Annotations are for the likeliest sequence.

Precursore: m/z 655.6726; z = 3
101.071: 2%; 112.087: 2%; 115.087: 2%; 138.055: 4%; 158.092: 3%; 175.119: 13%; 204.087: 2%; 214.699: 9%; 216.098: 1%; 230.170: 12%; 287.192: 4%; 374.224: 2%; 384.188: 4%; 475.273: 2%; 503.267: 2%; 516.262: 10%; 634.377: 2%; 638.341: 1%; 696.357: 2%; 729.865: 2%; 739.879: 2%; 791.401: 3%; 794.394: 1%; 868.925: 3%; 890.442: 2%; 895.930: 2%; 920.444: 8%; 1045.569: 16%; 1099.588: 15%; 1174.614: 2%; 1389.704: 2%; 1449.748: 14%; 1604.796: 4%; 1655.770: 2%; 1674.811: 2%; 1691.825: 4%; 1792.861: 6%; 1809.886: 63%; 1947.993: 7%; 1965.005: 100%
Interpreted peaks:
y1: 175.119
y7: 791.401
y8: 920.444
y11: 1449.748
b1: 287.192
b3: 516.262
b6: 1045.569
b7: 1174.614
b9: 1389.704
b11: 1604.796
b12: 1691.825
y1-NH3: 158.092
b10-H2O 2+: 729.865
b11-NH3 2+: 794.394
b12-NH3: 1674.811
prec: 1965.005
Q immonium: 101.071
R-NH3 immonium: 112.087
cleaved tag: 230.170
Sequences that fit:
- [TMT6plex]-GNDK[TMT6plex]GDESQSQSVR: confident, 99%
Molecular formula: C73[13C]8H135N23[15N]2O31
Calculated monoisotopic mass: 1963.9965 Da
Explained intensity: 60%
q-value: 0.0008
Species: Homo sapiens
Neutral mass: 1963.996 Da

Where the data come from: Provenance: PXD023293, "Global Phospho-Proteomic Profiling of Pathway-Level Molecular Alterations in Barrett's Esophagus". The sample material stems from Homo sapiens. Experimental condition: material: esophageal biopsy; multiplexed: Barrett's esophagus, paired adjacent normal and non-Barrett's control biopsies. enzyme=trypsin. Recorded on Q Exactive HF-X. Fragment peaks have been charge-reduced to 1+ wherever their charge could be determined.